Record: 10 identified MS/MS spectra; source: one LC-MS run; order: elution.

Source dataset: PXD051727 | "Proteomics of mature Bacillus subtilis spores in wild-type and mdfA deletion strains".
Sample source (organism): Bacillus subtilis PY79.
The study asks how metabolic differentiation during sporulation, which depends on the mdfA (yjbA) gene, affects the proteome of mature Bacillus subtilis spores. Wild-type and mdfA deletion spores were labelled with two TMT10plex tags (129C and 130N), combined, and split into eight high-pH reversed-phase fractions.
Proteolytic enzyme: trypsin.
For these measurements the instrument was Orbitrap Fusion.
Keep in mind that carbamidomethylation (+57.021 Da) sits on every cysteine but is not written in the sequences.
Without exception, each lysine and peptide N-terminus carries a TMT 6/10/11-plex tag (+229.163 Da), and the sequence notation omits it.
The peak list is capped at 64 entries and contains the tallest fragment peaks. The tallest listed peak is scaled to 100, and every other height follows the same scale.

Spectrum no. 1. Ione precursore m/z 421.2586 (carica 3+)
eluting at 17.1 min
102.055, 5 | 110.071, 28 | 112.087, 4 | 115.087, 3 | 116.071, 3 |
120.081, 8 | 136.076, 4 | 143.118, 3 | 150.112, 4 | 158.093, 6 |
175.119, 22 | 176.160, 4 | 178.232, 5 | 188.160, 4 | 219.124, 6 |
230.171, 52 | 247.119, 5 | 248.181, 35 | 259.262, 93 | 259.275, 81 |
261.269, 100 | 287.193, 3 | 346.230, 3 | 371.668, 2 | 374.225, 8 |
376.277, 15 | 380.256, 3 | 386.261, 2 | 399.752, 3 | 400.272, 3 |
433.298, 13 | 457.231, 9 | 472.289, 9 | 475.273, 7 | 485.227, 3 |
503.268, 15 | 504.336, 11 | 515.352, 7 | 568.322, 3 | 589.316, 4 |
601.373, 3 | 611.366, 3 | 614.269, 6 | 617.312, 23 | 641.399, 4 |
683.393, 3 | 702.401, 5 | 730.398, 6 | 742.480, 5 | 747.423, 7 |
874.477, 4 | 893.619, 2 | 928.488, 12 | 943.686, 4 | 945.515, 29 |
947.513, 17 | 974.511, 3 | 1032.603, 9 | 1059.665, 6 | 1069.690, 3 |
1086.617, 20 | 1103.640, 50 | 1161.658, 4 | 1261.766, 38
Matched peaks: 175.12 [y1], 380.26 [y4++], 287.19 [b1], 374.23 [b2], 503.27 [b3], 617.31 [b4], 730.40 [b5], 158.09 [y1-NH3], 515.35 [y2-NH3], 742.48 [y4-NH3], 346.23 [a2], 475.27 [a3], 589.32 [a4], 702.40 [a5], 1261.77 [parent], 102.06 [immonium E], 112.09 [immonium R-NH3], 230.17 [intact tag]
Best hit: GSENLKR - good, 90%
Mods: only the fixed ones | Elemental formula: C48[13C]8H98N14[15N]2O16 | Monoisotopic mass: 1260.7556 Da | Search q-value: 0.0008 | Taxon: Bacillus subtilis | Neutral mass: 1260.754 Da

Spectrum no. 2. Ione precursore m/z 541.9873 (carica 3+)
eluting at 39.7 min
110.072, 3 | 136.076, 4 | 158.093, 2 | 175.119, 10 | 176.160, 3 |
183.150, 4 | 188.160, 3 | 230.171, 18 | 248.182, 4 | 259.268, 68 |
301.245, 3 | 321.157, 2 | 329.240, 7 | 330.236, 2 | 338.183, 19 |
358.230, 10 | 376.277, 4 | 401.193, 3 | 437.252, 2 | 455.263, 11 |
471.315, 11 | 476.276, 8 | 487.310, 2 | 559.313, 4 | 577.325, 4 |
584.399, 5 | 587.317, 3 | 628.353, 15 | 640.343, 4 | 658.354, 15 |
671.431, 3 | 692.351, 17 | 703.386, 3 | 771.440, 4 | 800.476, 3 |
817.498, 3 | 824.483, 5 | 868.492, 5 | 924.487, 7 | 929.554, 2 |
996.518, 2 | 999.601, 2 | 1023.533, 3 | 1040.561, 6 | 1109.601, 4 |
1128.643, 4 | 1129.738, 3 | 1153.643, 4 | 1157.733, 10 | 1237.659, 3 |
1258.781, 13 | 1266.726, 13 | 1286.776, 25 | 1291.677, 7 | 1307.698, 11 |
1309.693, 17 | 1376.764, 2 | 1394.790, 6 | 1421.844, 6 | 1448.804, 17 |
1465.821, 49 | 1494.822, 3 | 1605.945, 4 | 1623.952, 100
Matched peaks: 175.12 [y1], 338.18 [y2], 824.48 [y4], 1040.56 [y6], 1153.64 [y7], 577.33 [y7++], 1266.73 [y8], 358.23 [b1], 471.32 [b2], 584.40 [b3], 671.43 [b4], 800.48 [b5], 1157.73 [b6], 1286.78 [b7], 158.09 [y1-NH3], 321.16 [y2-NH3], 1023.53 [y6-NH3], 330.24 [a1], 1129.74 [a6], 1258.78 [a7], 1623.95 [parent], 703.39 [internal SEKE], 136.08 [immonium Y], 230.17 [intact tag]
Best hit: QLLSEKEYR - firm, 99%
Mods: only the fixed ones | Elemental formula: C67[13C]8H124N16[15N]2O21 | Monoisotopic mass: 1622.9398 Da | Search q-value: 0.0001 | Taxon: Bacillus subtilis | Neutral mass: 1622.940 Da

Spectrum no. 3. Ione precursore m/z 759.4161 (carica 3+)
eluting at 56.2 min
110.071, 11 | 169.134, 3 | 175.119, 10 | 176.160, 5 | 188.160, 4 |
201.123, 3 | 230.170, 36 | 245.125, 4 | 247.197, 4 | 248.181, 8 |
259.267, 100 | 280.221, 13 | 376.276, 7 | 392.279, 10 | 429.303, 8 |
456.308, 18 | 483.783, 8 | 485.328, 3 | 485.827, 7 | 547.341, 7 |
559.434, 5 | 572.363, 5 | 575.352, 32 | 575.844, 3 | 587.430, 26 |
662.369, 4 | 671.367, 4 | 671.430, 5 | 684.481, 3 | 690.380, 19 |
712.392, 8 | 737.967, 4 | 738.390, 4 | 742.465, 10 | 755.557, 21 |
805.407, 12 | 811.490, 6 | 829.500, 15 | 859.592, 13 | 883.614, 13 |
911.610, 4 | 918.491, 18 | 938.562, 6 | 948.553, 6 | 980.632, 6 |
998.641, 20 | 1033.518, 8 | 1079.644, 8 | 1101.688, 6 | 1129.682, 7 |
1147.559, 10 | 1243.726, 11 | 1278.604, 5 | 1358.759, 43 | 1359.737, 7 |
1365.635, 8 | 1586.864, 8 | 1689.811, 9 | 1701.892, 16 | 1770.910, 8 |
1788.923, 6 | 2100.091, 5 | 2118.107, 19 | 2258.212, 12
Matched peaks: 175.12 [y1], 575.35 [y5], 690.38 [y6], 805.41 [y7], 918.49 [y8], 1033.52 [y9], 1147.56 [y10], 1278.60 [y11], 1365.64 [y12], 1689.81 [y15], 587.43 [b1], 684.48 [b2], 392.28 [b3++], 911.61 [b4], 456.31 [b4++], 998.64 [b5], 1129.68 [b6], 1243.73 [b7], 1358.76 [b8], 1586.86 [b10], 1701.89 [b11], 1788.92 [b12], 245.13 [y2-NH3], 980.63 [b5-H2O], 671.37 [b8-NH3++], 1770.91 [b12-H2O], 559.43 [a1], 755.56 [a3], 883.61 [a4], 1101.69 [a6], 201.12 [internal SI], 230.17 [intact tag]
Best hit: KPVQSMNDIDDSIISR - firm, 99%
Mods: only the fixed ones | Elemental formula: C91[13C]8H168N24[15N]2O32S | Monoisotopic mass: 2275.2248 Da | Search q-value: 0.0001 | Taxon: Bacillus subtilis | Neutral mass: 2275.226 Da

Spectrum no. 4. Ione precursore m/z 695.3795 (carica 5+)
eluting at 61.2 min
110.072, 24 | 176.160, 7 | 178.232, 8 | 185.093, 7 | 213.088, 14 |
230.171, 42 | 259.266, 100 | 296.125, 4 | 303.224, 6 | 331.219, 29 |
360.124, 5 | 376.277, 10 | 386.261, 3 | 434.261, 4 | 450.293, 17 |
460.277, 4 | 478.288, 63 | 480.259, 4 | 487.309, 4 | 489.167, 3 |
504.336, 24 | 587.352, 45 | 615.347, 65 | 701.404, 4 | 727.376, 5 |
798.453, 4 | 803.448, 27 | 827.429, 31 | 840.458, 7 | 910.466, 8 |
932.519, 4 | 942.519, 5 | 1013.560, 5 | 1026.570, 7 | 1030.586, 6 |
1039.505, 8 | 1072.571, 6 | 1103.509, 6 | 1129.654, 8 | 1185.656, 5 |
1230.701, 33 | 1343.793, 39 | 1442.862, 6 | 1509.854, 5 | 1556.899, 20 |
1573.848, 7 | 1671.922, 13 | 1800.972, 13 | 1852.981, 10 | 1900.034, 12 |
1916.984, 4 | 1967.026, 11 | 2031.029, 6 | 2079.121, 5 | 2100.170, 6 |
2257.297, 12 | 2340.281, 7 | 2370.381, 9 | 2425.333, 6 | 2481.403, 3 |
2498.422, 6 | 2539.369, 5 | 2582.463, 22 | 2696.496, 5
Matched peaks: 376.28 [y1], 504.34 [y2], 803.45 [y5], 1030.59 [y7], 1129.65 [y8], 1230.70 [y9], 1343.79 [y10], 1442.86 [y11], 1556.90 [y12], 1671.92 [y13], 1800.97 [y14], 1900.03 [y15], 2257.30 [y16], 2370.38 [y17], 331.22 [b1], 478.29 [b2], 615.35 [b3], 827.43 [b5], 1103.51 [b7], 1573.85 [b9], 1916.98 [b12], 2031.03 [b13], 487.31 [y2-NH3], 942.52 [y6-NH3], 1013.56 [y7-NH3], 2481.40 [y18-H2O], 2582.46 [y19-CH4SO], 460.28 [b2-H2O], 910.47 [b6-CH4SO], 1039.51 [b7-CH4SO], 1509.85 [b9-CH4SO], 1852.98 [b12-CH4SO], 1967.03 [b13-CH4SO], 303.22 [a1], 450.29 [a2], 587.35 [a3], 185.09 [internal PS], 213.09 [internal PD], 360.12 [internal PDM[Oxidation]], 489.17 [internal PDM[Oxidation]E], 701.40 [internal KVED], 110.07 [immonium H], 230.17 [intact tag]
Best hit: TFHPDM[Oxidation]EIKVEDNVLTVARPSDQK - firm, 99%
Mods: oxidation on M6 | Elemental formula: C144[13C]12H253N36[15N]3O47S | Monoisotopic mass: 3471.8640 Da | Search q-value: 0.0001 | Taxon: Bacillus subtilis | Neutral mass: 3471.861 Da

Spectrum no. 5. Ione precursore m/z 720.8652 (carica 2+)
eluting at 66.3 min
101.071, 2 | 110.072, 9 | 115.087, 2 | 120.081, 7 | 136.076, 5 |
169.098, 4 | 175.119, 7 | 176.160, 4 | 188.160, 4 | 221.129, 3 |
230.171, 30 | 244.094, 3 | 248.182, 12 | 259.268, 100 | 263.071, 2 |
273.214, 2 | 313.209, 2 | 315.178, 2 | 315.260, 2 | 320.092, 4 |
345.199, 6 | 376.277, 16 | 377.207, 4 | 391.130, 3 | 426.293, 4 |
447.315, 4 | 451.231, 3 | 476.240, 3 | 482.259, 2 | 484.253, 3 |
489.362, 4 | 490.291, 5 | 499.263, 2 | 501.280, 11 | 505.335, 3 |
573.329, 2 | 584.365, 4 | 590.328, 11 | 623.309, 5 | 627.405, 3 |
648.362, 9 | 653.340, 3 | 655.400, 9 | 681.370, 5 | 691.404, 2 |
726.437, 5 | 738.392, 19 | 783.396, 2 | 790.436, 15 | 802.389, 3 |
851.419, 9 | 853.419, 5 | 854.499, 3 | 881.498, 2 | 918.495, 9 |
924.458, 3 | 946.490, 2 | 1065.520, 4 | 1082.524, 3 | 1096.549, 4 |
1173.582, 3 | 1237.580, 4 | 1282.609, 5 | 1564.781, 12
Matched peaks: 175.12 [y1], 590.33 [y6], 1096.55 [y10], 345.20 [b1], 476.24 [b2], 623.31 [b3], 851.42 [b5], 946.49 [b6-H2O], 120.08 [immonium F], 230.17 [intact tag]
Best hit: DMFIDIGASSR - good, 90%
Mods: only the fixed ones | Elemental formula: C59[13C]4H102N15[15N]O20S | Monoisotopic mass: 1439.7282 Da | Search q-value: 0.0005 | Taxon: Bacillus subtilis | Neutral mass: 1439.716 Da

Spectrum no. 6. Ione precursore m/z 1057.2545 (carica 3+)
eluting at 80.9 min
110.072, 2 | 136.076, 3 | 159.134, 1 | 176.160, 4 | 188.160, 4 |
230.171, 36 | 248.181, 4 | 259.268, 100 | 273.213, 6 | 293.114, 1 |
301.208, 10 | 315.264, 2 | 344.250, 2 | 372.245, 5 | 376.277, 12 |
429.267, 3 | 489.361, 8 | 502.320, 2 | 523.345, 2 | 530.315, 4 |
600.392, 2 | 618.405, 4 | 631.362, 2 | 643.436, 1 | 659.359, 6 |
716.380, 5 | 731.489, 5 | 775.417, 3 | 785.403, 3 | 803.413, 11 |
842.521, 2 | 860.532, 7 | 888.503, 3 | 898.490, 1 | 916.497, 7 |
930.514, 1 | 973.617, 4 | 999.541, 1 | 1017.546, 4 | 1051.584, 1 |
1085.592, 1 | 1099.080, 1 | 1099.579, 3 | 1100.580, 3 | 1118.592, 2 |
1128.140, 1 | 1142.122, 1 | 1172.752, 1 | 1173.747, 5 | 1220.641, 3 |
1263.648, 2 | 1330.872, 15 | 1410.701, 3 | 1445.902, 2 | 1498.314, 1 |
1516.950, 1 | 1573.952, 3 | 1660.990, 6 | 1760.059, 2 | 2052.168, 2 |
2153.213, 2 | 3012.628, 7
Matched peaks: 376.28 [y1], 489.36 [y2], 618.41 [y3], 731.49 [y4], 860.53 [y5], 973.62 [y6], 1330.87 [y7], 1445.90 [y8], 1516.95 [y9], 1573.95 [y10], 1660.99 [y11], 1760.06 [y12], 2052.17 [y14], 2153.21 [y15], 301.21 [b1], 372.25 [b2], 429.27 [b3], 530.32 [b4], 659.36 [b5], 716.38 [b6], 803.41 [b7], 916.50 [b8], 1017.55 [b9], 1118.59 [b10], 1410.70 [b12], 1099.08 [b18++], 600.39 [y3-H2O], 842.52 [y5-H2O], 785.40 [b7-H2O], 898.49 [b8-H2O], 999.54 [b9-H2O], 1100.58 [b10-H2O], 1263.65 [b11-H2O], 273.21 [a1], 344.25 [a2], 502.32 [a4], 631.36 [a5], 775.42 [a7], 888.50 [a8], 1051.58 [parent-NH3+++], 293.11 [internal YE], 136.08 [immonium Y], 230.17 [intact tag], 1099.58 [b18++ iso1]
Best hit: AAGTEGSLTTYEVSGADKIELELK - firm, 99%
Mods: only the fixed ones | Elemental formula: C131[13C]12H236N29[15N]3O47 | Monoisotopic mass: 3168.7374 Da | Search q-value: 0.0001 | Neutral mass: 3168.742 Da

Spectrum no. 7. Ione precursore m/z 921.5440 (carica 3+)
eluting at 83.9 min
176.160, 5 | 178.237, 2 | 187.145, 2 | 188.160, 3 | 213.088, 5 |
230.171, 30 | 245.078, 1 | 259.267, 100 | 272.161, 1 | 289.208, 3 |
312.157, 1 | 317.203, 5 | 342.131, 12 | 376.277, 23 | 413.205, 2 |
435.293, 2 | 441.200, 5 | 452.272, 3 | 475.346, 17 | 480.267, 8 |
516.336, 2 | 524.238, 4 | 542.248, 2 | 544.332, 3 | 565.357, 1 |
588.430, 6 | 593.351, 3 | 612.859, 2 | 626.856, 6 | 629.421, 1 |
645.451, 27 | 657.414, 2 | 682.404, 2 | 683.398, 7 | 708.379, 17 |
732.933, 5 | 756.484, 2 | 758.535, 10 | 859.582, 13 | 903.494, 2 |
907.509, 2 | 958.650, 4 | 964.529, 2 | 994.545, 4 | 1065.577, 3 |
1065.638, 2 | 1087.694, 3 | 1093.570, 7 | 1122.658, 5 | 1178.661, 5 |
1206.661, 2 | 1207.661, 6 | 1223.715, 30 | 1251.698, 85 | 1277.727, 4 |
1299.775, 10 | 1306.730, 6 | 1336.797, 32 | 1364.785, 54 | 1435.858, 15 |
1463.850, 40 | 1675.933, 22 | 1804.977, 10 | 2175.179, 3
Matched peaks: 376.28 [y1], 475.35 [y2], 588.43 [y3], 645.45 [y4], 758.54 [y5], 859.58 [y6], 958.65 [y7], 1087.69 [y8], 1299.78 [y10], 1223.72 [y18++], 317.20 [b1], 480.27 [b2], 593.35 [b3], 708.38 [b4], 1065.64 [b5], 1122.66 [b6], 1251.70 [b7], 1364.79 [b8], 1463.85 [b9], 1675.93 [b11], 1804.98 [b12], 994.55 [b14-NH3++], 289.21 [a1], 452.27 [a2], 565.36 [a3], 1336.80 [a8], 1435.86 [a9], 213.09 [internal PD], 245.08 [internal DE], 272.16 [internal TIG], 312.16 [internal VPD], 342.13 [internal PDE], 441.20 [internal VPDE], 542.25 [internal PDEVT], 544.33 [internal KGE], 657.41 [internal KGEL], 230.17 [intact tag]
Best hit: SYIDKGELVPDEVTIGIVK - firm, 99%
Mods: only the fixed ones | Elemental formula: C118[13C]12H215N24[15N]3O37 | Monoisotopic mass: 2761.6086 Da | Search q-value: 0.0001 | Taxon: Bacillus subtilis | Neutral mass: 2761.610 Da

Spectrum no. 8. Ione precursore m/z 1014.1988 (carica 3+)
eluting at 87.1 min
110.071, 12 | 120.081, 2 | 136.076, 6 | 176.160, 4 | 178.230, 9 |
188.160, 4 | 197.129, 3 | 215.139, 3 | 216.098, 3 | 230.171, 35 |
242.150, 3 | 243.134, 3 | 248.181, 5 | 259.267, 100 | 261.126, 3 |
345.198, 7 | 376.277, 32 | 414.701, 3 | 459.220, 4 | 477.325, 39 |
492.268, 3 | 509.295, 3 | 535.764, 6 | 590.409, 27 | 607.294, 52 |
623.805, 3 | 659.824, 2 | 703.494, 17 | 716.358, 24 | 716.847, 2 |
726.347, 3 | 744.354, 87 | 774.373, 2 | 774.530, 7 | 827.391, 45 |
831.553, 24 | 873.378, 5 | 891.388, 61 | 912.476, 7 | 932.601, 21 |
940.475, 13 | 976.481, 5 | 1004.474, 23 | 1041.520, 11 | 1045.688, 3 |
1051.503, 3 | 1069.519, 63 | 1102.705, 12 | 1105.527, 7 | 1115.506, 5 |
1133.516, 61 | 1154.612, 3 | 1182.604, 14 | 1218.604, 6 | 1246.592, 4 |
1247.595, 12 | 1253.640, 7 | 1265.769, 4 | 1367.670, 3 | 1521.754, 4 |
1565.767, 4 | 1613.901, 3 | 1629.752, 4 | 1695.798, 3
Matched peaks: 376.28 [y1], 477.33 [y2], 590.41 [y3], 703.49 [y4], 774.53 [y5], 831.55 [y6], 932.60 [y7], 1045.69 [y8], 1102.71 [y9], 1265.77 [y10], 345.20 [b1], 492.27 [b2], 607.29 [b3], 744.35 [b4], 891.39 [b5], 1004.47 [b6], 1133.52 [b7], 1246.59 [b8], 623.81 [b8++], 1105.53 [b17++], 726.35 [b4-H2O], 827.39 [b5-CH4SO], 873.38 [b5-H2O], 940.48 [b6-CH4SO], 1069.52 [b7-CH4SO], 1115.51 [b7-H2O], 1182.60 [b8-CH4SO], 1253.64 [b9-CH4SO], 1629.75 [b12-NH3], 716.36 [a4], 976.48 [a6], 1218.60 [a8], 197.13 [internal LT-H2O], 215.14 [internal LT], 216.10 [internal NT], 242.15 [internal GAL], 243.13 [internal LE], 261.13 [internal M[Oxidation]L], 110.07 [immonium H], 120.08 [immonium F], 136.08 [immonium Y], 230.17 [intact tag]
Best hit: DFDHM[Oxidation]LEIANNTEYGLTGALLTK - firm, 99%
Mods: oxidation on M5 | Elemental formula: C129[13C]8H216N30[15N]2O43S | Monoisotopic mass: 3039.5629 Da | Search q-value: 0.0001 | Taxon: Bacillus subtilis | Neutral mass: 3039.575 Da

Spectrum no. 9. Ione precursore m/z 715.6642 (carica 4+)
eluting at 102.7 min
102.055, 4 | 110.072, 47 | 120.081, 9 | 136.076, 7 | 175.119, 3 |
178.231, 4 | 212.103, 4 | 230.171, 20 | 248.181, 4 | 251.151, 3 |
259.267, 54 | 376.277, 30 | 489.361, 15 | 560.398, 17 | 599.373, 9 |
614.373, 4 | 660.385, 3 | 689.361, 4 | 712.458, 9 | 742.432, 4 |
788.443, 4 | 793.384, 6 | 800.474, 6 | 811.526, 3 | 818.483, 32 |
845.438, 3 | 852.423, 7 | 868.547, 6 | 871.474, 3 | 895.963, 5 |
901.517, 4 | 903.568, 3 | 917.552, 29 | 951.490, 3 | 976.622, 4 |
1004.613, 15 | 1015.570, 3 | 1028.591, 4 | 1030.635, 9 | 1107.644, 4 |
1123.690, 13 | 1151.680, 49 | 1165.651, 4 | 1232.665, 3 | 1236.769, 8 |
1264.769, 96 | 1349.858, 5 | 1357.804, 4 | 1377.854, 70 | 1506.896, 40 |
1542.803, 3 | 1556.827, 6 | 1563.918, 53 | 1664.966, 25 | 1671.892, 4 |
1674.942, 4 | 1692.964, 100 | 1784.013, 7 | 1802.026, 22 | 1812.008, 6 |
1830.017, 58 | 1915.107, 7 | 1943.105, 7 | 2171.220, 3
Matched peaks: 376.28 [y1], 489.36 [y2], 560.40 [y3], 818.48 [y5], 917.55 [y6], 1030.64 [y7], 903.57 [b4], 1004.61 [b5], 1151.68 [b6], 1264.77 [b7], 1377.85 [b8], 1506.90 [b9], 1563.92 [b10], 1692.96 [b11], 1830.02 [b12], 1943.11 [b13], 2171.22 [b15], 800.47 [y5-H2O], 1674.94 [b11-H2O], 1812.01 [b12-H2O], 976.62 [a5], 1123.69 [a6], 1236.77 [a7], 1349.86 [a8], 1664.97 [a11], 1802.03 [a12], 1915.11 [a13], 251.15 [internal HL], 102.06 [immonium E], 110.07 [immonium H], 120.08 [immonium F], 230.17 [intact tag]
Best hit: TKTNTFLIEGEHLVEEALK - firm, 99%
Mods: only the fixed ones | Elemental formula: C121[13C]12H218N27[15N]3O38 | Monoisotopic mass: 2858.6362 Da | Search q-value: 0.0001 | Taxon: Bacillus subtilis | Neutral mass: 2858.628 Da

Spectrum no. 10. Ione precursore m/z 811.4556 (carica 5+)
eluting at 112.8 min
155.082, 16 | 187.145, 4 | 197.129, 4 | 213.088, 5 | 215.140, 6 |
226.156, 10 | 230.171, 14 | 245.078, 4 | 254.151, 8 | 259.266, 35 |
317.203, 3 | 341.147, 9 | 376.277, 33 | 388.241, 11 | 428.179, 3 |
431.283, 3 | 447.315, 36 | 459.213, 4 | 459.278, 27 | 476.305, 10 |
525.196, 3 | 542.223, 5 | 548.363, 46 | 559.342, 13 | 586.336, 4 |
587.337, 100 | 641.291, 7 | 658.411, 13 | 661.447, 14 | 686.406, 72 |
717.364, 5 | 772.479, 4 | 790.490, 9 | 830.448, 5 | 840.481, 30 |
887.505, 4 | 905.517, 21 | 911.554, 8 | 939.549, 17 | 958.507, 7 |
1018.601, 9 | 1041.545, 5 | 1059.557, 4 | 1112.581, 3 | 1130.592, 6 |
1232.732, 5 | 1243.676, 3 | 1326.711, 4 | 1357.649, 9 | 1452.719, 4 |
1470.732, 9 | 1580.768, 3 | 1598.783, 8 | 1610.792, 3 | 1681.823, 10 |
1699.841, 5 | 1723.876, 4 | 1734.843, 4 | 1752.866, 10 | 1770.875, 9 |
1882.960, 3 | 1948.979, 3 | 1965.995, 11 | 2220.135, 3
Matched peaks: 376.28 [y1], 447.32 [y2], 548.36 [y3], 661.45 [y4], 790.49 [y5], 905.52 [y6], 1018.60 [y7], 1232.73 [y9], 317.20 [b1], 388.24 [b2], 459.28 [b3], 587.34 [b4], 686.41 [b5], 840.48 [b7], 939.55 [b8], 772.48 [y5-H2O], 887.51 [y6-H2O], 431.28 [a3], 559.34 [a4], 658.41 [a5], 911.55 [a8], 155.08 [internal PG], 187.15 [internal IT-CO], 197.13 [internal VP], 213.09 [internal PD], 215.14 [internal IT], 245.08 [internal DE], 254.15 [internal VPG], 341.15 [internal PDQ], 428.18 [internal PDQS], 459.21 [internal DELT], 542.22 [internal PDQSN], 641.29 [internal PDQSNV], 230.17 [intact tag]
Best hit: SAAQVPGVPDQSNVNDKELQTAITLIDELTAK - good, 90%
Mods: only the fixed ones | Elemental formula: C168[13C]12H301N42[15N]3O59 | Monoisotopic mass: 4052.2250 Da | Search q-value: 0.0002 | Taxon: Bacillus subtilis | Neutral mass: 4052.242 Da